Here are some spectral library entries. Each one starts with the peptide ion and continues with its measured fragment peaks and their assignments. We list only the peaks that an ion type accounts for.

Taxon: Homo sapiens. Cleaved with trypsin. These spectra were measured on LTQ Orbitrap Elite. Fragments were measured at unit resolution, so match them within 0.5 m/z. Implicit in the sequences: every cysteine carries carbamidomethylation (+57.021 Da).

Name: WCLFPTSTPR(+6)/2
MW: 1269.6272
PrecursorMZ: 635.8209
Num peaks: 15
278.24 7 y2
319.22 6 a2
347.11 27 b2
379.20 7 y3
460.16 24 b3
607.28 33 b4
608.44 9 b4 M+1
627.29 34 parent-H2O^2
664.38 100 y6
665.37 10 y6 M+1
811.44 48 y7
812.45 9 y7 M+1
924.54 60 y8
925.48 12 y8 M+1
1084.68 5 y9
Match confidence: very high, 99%